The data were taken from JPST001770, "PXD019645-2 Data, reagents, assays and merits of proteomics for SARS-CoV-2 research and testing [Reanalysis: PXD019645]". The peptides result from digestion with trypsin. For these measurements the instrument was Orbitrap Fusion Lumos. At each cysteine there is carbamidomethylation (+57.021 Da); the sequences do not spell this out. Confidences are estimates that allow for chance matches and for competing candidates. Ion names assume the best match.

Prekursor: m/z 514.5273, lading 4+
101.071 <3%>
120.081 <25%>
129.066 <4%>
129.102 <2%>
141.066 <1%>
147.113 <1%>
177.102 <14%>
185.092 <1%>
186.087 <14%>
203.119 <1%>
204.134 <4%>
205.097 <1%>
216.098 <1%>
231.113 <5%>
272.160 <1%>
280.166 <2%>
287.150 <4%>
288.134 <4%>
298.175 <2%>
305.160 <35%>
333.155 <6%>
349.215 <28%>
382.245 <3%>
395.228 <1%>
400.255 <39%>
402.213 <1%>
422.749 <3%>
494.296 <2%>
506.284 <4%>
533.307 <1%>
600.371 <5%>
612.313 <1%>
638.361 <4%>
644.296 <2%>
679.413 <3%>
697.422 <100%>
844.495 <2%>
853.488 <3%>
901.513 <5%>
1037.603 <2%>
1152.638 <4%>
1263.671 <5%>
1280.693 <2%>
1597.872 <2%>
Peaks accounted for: Q immonium at 101.071 | F immonium at 120.081 | y1-H2O+ at 129.102 | y1+ at 147.113 | b2+ at 216.098 | y6+ at 638.361 | y8+ at 853.488 | y10+ at 1037.603 | y11+ at 1152.638 | y12-NH3+ at 1263.671 | y12+ at 1280.693 | y15+ at 1597.872
Peptide call: NTEIGFLQDALSKPHGTVK
Conf.: 0.90
Modifications: none
Elemental formula: C91H147N25O29
Precursor mass error: +0.2 ppm
Backbone bonds with an ion: 8 of 18
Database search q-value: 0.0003
Observed mass: 2054.080 Da